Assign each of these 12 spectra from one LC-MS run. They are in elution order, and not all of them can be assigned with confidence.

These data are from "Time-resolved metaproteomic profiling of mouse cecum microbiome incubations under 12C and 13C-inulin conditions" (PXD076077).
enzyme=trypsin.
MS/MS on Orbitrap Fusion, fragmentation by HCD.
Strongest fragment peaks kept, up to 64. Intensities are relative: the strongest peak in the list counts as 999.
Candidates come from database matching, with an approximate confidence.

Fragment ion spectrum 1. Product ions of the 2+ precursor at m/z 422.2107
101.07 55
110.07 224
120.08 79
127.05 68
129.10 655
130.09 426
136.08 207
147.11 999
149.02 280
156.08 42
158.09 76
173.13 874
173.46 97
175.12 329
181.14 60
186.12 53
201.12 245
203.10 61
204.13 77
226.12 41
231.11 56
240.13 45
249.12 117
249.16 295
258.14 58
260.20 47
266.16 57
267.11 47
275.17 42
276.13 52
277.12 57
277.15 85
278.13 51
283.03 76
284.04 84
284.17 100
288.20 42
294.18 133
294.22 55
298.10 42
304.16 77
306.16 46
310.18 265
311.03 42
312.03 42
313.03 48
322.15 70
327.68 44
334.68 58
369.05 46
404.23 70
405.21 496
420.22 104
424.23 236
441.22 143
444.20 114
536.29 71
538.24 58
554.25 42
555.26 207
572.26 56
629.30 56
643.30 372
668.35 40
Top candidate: SLAQC[Carbamidomethyl]HK, 80% or something unlisted, 20%
Peak assignments: y1 = 147.11, a2 = 173.13, y1-H2O = 129.10, y1-NH3 = 130.09, y5 = 643.30, b2 = 201.12, H immonium = 110.07, y3 = 444.20, y2 = 284.17, y5++ = 322.15, y2-H2O = 266.16, y4 = 572.26, Q immonium = 101.07, y4-H2O = 554.25

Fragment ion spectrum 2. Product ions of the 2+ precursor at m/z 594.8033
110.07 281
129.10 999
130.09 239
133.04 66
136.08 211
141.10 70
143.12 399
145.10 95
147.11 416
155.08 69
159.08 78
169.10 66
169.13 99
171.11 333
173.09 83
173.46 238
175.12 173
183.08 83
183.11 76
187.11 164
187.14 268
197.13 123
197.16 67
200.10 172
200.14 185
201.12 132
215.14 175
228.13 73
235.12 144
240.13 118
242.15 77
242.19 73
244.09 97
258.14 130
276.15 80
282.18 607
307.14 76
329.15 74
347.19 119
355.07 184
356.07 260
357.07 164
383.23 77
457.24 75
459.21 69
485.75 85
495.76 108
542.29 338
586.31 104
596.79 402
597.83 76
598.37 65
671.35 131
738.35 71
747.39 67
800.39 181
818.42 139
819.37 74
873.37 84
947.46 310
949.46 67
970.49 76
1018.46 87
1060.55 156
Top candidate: not identified

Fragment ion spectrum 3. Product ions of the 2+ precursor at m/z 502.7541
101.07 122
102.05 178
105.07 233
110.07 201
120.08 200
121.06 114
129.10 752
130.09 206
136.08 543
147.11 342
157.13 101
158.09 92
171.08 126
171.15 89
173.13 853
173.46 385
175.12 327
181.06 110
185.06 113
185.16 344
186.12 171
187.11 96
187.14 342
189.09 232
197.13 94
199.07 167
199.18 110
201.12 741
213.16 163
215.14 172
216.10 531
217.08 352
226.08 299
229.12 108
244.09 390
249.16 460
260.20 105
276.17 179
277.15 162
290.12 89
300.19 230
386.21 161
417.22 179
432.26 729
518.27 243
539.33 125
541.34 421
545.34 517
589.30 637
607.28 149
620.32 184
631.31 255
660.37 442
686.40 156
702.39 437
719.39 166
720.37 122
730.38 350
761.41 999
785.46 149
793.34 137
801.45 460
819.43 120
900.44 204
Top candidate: QDTGEVISR, 45% or NETDEKLR, 25% or something unlisted, 30%
Peak assignments for the first candidate: y7 = 761.41, a2 = 216.10, y6 = 660.37, b2 = 244.09, y1 = 175.12, b2-H2O = 226.08, E immonium = 102.05, a1 = 101.07, y1-NH3 = 158.09
Probably co-isolated: TVVIATGGAGR/2 at m/z 501.29, with b2 = 201.12, b3 = 300.19, y5 = 417.22, y6 = 518.27, y7 = 589.30, y8 = 702.39, y9 = 801.45

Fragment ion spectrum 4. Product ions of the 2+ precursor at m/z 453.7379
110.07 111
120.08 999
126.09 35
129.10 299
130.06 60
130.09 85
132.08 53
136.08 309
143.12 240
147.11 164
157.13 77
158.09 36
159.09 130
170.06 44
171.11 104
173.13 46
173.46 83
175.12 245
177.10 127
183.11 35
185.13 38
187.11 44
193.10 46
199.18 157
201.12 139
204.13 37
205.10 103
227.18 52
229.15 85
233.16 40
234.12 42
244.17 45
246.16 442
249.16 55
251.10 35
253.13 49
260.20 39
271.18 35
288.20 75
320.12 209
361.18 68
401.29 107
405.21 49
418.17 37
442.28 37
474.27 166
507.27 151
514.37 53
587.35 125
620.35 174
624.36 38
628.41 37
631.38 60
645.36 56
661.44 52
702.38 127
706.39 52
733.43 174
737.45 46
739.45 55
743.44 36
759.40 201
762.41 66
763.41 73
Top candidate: FGDILDAR, 99%
Chemical formula: C40H63N11O13; Error: +0.6 ppm
Peak assignments: F immonium = 120.08, y2 = 246.16, y1 = 175.12, b3 = 320.12, y7 = 759.40, y4 = 474.27, int(IL-CO) = 199.18, a2 = 177.10, y6 = 702.38, y5 = 587.35, b2 = 205.10, y3 = 361.18, int(IL) = 227.18, y1-NH3 = 158.09

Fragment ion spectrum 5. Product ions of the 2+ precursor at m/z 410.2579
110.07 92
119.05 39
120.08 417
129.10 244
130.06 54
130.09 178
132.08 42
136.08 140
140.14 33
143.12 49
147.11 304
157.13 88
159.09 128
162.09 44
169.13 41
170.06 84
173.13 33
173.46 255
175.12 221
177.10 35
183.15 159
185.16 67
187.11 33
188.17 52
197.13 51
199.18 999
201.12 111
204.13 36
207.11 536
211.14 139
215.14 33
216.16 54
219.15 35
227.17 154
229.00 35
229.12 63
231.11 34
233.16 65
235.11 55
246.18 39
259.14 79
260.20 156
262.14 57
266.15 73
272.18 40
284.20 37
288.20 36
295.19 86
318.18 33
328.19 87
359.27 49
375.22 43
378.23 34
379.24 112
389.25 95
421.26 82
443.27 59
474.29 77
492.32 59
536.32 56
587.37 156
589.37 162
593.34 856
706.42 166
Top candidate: ILGFLTR, 15% or IIGFITR, 15% or LLGFLTR, 15% or LIGFLTR, 15% or something unlisted, 40%
Peak assignments for the first candidate: a2 = 199.18, y5 = 593.34, F immonium = 120.08, y1 = 175.12, y6 = 706.42, b2 = 227.17, y3 = 389.25, y2-NH3 = 259.14, y4 = 536.32, b3 = 284.20, int(LGF) = 318.18

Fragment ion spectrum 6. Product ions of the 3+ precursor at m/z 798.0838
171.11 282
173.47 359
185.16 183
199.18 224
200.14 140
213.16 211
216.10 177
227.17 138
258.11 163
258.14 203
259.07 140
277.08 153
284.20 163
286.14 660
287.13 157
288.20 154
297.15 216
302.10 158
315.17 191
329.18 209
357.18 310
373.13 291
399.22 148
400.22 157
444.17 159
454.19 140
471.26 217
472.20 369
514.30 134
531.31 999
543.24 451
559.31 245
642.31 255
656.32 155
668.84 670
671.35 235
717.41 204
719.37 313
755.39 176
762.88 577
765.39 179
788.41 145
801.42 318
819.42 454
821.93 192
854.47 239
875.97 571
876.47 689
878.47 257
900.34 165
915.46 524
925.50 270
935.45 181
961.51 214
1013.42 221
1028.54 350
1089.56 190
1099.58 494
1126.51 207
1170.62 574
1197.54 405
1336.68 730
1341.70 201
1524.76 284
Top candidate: VADADAVLISTPEQQHSVPSSLK, 99%
Chemical formula: C103H170N28O37; Error: +0.6 ppm
Peak assignments: y5 = 531.31, y12 = 1336.68, y16++ 13C = 876.47, y12++ = 668.84, b3 = 286.14, y14++ = 762.88, y16++ = 875.97, y15++ = 819.42, b6 = 543.24, b5 = 472.20, y13++ = 719.37, b4 = 357.18, int(ADAD) = 373.13, y14 = 1524.76, b2 = 171.11, y17++ = 925.50, b7 = 642.31, y8 = 854.47, int(LI-CO) = 199.18, int(VL) = 213.16, a4 = 329.18, y7 = 717.41, a3 = 258.14, int(VL-CO) = 185.16, b8 = 755.39, int(EQ) = 258.11, int(AVL) = 284.20, int(DAD) = 302.10, int(DAVL) = 399.22, b5-H2O = 454.19, int(LI) = 227.17

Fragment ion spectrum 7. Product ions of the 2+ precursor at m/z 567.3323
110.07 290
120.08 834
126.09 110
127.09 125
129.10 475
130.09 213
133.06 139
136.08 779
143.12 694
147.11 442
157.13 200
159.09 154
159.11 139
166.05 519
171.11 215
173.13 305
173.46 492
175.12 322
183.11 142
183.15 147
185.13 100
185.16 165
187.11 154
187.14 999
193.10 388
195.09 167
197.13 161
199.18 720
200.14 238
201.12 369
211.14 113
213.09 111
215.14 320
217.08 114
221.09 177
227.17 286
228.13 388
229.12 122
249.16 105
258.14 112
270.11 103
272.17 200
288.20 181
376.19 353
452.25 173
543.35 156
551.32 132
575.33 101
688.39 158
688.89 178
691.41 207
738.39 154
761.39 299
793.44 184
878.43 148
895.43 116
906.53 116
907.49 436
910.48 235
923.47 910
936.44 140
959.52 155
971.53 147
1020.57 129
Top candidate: ILNEIVAYAK, 99%
Chemical formula: C53H88N12O15; Error: +0.7 ppm
Peak assignments: Y immonium = 136.08, a2 = 199.18, y1-H2O = 129.10, y1 = 147.11, y8 = 907.49, y2-NH3 = 201.12, b2 = 227.17, y2-H2O = 200.14, y1-NH3 = 130.09, y7 = 793.44, y4 = 452.25, y5 = 551.32, y9 = 1020.57

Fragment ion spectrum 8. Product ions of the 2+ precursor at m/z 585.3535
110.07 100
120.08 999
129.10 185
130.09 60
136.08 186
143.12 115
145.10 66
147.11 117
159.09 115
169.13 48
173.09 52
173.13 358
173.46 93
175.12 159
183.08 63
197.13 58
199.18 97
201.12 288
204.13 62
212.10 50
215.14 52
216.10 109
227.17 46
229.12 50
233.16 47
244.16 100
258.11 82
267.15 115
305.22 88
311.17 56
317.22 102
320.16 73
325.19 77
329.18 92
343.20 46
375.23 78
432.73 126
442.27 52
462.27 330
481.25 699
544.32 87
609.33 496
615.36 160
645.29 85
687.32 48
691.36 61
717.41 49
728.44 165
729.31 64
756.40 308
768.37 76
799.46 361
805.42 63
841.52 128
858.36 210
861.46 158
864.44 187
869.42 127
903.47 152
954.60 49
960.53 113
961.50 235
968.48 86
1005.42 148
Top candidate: NTLLIAGLQAR, 90%
Chemical formula: C51H92N16O15; Error: -0.3 ppm
Peak assignments: y7 = 728.44, y6 = 615.36, y1 = 175.12, y8 = 841.52, b2 = 216.10, b3 = 329.18, y5 = 544.32, b3-H2O = 311.17, b4 = 442.27, y9 = 954.60

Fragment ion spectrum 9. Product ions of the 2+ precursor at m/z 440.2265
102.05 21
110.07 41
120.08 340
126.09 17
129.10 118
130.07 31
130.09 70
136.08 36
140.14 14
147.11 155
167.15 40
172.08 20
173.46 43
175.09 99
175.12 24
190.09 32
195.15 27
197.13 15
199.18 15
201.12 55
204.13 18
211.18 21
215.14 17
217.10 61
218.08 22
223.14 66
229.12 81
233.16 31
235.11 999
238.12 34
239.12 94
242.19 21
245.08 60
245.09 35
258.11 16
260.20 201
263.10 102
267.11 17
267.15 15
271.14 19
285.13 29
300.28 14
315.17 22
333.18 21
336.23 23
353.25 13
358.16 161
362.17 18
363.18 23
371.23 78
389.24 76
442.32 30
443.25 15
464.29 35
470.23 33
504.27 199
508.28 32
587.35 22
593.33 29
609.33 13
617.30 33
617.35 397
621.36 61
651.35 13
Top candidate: DFLDELK, 80% or something unlisted, 20%
Peak assignments: a2 = 235.11, y5 = 617.35, F immonium = 120.08, y2 = 260.20, y4 = 504.27, int(LDE) = 358.16, y1 = 147.11, y1-H2O = 129.10, b2 = 263.10, int(LD) = 229.12, y3-H2O = 371.23, y3 = 389.24, y1-NH3 = 130.09, int(DE) = 245.08, int(LD-CO) = 201.12, b2-H2O = 245.09, y2-H2O = 242.19, E immonium = 102.05

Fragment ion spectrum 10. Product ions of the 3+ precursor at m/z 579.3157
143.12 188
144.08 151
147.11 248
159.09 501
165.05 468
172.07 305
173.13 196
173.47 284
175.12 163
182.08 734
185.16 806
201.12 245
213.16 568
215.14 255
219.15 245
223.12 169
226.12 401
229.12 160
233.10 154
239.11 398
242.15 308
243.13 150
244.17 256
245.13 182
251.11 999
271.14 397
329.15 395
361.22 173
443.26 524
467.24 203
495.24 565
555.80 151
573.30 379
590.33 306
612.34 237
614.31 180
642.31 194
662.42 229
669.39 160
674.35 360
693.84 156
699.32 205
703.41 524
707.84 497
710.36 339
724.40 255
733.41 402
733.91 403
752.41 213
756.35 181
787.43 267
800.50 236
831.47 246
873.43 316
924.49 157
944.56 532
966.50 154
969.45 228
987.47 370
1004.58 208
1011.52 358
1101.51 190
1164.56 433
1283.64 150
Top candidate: no confident match
Some peaks fit a peptide that may have been co-isolated: IVLQLFPQAK/2 at m/z 578.86, with y1 = 147.11, b2 = 213.16, y4 = 443.26, y5 = 590.33, y6 = 703.41, y7 = 831.47, y8 = 944.56

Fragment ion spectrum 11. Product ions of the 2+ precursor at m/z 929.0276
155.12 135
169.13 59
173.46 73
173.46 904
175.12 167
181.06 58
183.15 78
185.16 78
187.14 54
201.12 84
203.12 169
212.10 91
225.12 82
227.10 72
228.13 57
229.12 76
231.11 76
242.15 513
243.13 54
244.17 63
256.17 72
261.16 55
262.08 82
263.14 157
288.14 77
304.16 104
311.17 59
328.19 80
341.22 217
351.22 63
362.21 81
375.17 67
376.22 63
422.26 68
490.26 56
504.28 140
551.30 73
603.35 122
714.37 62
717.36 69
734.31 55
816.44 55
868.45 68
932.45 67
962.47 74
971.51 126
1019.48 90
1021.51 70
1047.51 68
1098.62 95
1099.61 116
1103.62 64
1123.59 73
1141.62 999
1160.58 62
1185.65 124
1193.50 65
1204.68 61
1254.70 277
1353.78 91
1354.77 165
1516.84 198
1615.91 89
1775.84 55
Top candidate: IQVYVIPTNEELVIAR, 90%
Chemical formula: C85H141N21O25; Error: -0.1 ppm
Peak assignments: y10 = 1141.62, b2 = 242.15, y11 = 1254.70, b3 = 341.22, y13 = 1516.84, y1 = 175.12, b4 = 504.28, b5 = 603.35, y12 = 1353.78, y14 = 1615.91, b2-NH3 = 225.12, int(VYV) = 362.21, int(YVI) = 376.22, int(QVYV) = 490.26

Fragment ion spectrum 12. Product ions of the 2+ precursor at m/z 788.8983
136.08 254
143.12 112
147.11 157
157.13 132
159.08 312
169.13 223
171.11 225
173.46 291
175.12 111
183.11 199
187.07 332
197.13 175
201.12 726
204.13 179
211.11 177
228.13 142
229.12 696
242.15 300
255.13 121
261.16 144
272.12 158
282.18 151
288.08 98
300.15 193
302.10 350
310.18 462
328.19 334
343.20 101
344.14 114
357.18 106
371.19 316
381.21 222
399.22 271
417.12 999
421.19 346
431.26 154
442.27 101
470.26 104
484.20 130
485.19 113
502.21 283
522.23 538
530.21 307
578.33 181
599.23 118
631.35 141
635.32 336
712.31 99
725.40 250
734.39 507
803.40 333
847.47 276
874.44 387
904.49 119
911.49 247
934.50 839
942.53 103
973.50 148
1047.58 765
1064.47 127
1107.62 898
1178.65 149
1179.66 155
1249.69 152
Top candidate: ADDIDLVVC[Carbamidomethyl]LTASGK, 65% or something unlisted, 35%
Peak assignments: y9 = 934.50, y10 = 1047.58, b3 = 302.10, b2 = 187.07, a2 = 159.08, b5 = 530.21, a5 = 502.21, y2 = 204.13, y1 = 147.11